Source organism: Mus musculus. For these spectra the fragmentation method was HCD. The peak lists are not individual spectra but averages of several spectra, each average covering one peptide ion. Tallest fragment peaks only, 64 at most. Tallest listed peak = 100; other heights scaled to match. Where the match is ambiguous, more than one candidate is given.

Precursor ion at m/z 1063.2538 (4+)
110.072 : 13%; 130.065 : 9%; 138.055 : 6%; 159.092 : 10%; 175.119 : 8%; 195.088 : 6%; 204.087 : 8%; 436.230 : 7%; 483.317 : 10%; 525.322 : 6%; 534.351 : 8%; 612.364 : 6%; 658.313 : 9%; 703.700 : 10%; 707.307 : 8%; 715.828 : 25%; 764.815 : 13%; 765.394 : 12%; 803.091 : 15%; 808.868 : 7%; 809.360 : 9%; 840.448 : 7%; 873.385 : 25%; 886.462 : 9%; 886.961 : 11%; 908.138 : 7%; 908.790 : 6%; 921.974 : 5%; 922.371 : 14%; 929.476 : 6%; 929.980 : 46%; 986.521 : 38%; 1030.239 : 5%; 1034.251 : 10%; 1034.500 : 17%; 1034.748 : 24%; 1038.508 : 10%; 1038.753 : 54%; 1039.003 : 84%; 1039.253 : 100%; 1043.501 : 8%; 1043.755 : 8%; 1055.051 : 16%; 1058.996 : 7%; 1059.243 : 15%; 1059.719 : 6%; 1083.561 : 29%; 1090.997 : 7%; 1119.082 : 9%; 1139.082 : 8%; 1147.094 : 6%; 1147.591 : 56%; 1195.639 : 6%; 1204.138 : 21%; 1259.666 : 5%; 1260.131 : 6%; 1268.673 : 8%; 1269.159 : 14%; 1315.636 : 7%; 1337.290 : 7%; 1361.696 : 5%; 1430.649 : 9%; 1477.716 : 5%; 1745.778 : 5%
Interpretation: [+144.1021]-RLS[+79.9663]ENNC[+57.0215]SLDDWEIGAGHLSSSAFNSEK[+144.1021]NESK[+144.1021]R
Probability: 0.90
Other candidates: [+144.1021]-RLSENNC[+57.0215]S[+79.9663]LDDWEIGAGHLSSSAFNSEK[+144.1021]NESK[+144.1021]R (prob. 0.05)
The peaks do not settle the modification site.
Modified residues: an iTRAQ 4-plex tag on the N-terminus, phosphorylation on S3, carbamidomethylation on C7, an iTRAQ 4-plex tag on K28 and an iTRAQ 4-plex tag on K32
Protein's organism: Mus musculus
Peak assignments for the first candidate: 1039.253 (parent-H3PO4++++ 2nd isotope), 1039.003 (parent-H3PO4++++ isotope), 1147.591 (y19++), 1038.753 (parent-H3PO4++++), 929.980 (y14++), 986.521 (y15++), 1083.561 (y17++), 715.828 (b11-H3PO4++), 873.385 (b13-H3PO4++), 1204.138 (y20++), 1055.051 (y16++), 803.091 (y20+++), 1059.243 (parent-NH3++++ isotope), 922.371 (b13++), 110.072 (imm H), 764.815 (b11++), 765.394 (y19+++), 886.961 (y13++ isotope), 159.092 (imm W), 703.700 (y16+++), 483.317 (b3-H3PO4+), 658.313 (b10-H3PO4++), 1119.082 (y18++), 1430.649 (b11-H3PO4+), 886.462 (y13++), 809.360 (b12-H3PO4++ isotope), 707.307 (b10++), 1139.082 (y19-NH3++), 175.119 (y1+), 534.351 (y3+), 1058.996 (parent-NH3++++), 808.868 (b12-H3PO4++), 840.448 (b6-H3PO4+), 908.138 (y22+++), 1090.997 (b18-H3PO4++), 1315.636 (b10-H3PO4+), 195.088 (GH internal), 612.364 (b4-H3PO4+), 525.322 (y6++), 1260.131 (y21-NH3++), 1745.778 (b13-H3PO4+), 1259.666 (y21-H2O++), 1361.696 (y22++)